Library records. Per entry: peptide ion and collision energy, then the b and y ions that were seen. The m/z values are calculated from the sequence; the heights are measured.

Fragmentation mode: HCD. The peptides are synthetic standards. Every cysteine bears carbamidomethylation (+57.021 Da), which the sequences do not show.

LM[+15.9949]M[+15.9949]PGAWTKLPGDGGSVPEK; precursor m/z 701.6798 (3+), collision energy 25
147.113	5	y1
261.127	56	b2
373.208	33	y3
408.162	36	b3
471.730	54	y10++
472.277	2	y4
524.751	6	b9++
528.272	9	y11++
562.236	1	b5
581.293	29	b10++
592.320	5	y12++
616.330	1	y6
629.820	2	b11++
633.273	8	b6
642.843	7	y13++
673.352	14	y7
715.844	2	b13++
735.883	10	y14++
771.402	3	y15++
788.378	5	y8
799.912	8	y16++
819.353	8	b7
845.400	10	y9
848.439	98	y17++
865.916	2	b17++
920.400	9	b8
921.956	55	y18++
942.453	100	y10
995.474	3	y19++
1048.495	6	b9
1055.537	11	y11
1161.579	9	b10
1183.632	2	y12
1284.679	2	y13

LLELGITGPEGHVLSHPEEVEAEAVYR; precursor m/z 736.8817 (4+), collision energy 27
175.119	1	y1
227.175	80	b2
338.182	1	y2
356.218	55	b3
437.251	2	y3
469.302	9	b4
508.288	5	y4
526.324	9	b5
637.330	5	y5
639.408	4	b6
641.318	1	y17+++
646.312	39	y11++
708.367	8	y6
714.841	4	y12++
716.683	15	y19+++
735.691	45	y20+++
740.455	2	b7
758.357	2	y13++
769.373	88	y21+++
807.068	21	y22+++
814.899	6	y14++
826.075	100	y23+++
837.410	8	y7
863.770	55	y24+++
864.434	69	y15++
906.784	56	y25+++
932.963	4	y16++
936.479	5	y8
944.479	10	y26+++
961.474	9	y17++
1025.995	2	y18++
1065.521	5	y9
1074.521	19	y19++
1103.032	24	y20++
1153.556	29	y21++
1194.564	1	y10
1238.609	4	y23++
1291.616	10	y11

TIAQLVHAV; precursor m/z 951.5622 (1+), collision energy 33
189.123	3	y2
215.139	35	b2
286.176	14	b3
326.182	100	y3
414.235	44	b4
425.251	20	y4
527.319	39	b5
538.335	8	y5
626.387	15	b6
666.393	3	y6
737.430	5	y7
763.446	26	b7
834.483	19	b8

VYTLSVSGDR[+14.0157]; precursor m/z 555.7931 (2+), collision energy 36
189.135	33	y1
263.139	38	b2
274.145	2	y5++
361.183	9	y3
364.187	16	b3
448.215	35	y4
547.283	28	y5
634.315	100	y6
747.400	46	y7
848.447	84	y8
1011.511	11	y9

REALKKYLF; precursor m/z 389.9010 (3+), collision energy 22
166.086	47	y1
279.170	3	y2
286.151	4	b2
349.715	3	y5++
357.188	12	b3
363.735	6	b6++
441.776	6	y7++
445.266	12	b7++
470.272	10	b4
501.808	100	b8++
570.329	6	y4
598.367	5	b5
698.424	7	y5
726.462	3	b6

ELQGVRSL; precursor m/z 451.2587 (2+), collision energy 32
132.102	8	y1
219.134	7	y2
243.134	6	b2
375.235	29	y3
474.303	9	y4
531.325	100	y5
659.383	65	y6
772.468	2	y7

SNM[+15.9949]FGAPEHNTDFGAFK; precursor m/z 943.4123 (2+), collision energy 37
147.113	60	y1
202.082	100	b2
294.181	87	y2
349.118	58	b3
365.218	23	y3
422.240	35	y4
518.746	18	y9++
553.208	8	b5
569.308	69	y5
624.245	5	b6
631.794	19	y11++
659.262	5	b12++
667.312	4	y12++
684.335	17	y6
695.823	4	y13++
761.307	3	b14++
769.357	6	y14++
785.383	26	y7
899.426	41	y8
1036.485	39	y9
1165.527	7	y10
1262.580	60	y11
1317.516	3	b12
1333.617	6	y12
1390.639	11	y13
1537.707	4	y14

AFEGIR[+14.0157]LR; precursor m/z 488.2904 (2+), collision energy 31
175.119	46	y1
219.113	54	b2
288.203	10	y2
314.716	100	y5++
348.155	5	b3
379.238	17	y6++
405.177	6	b4
452.772	27	y7++
458.320	2	y3
628.425	10	y5
688.378	17	b6
757.468	16	y6
801.462	14	b7

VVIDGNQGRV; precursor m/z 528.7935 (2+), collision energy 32
199.144	50	b2
312.228	3	b3
331.209	6	y3
427.255	2	b4
429.725	13	y8++
459.267	4	y4
479.259	2	y9++
573.310	4	y5
630.332	37	y6
745.359	64	y7
858.443	100	y8
957.511	7	y9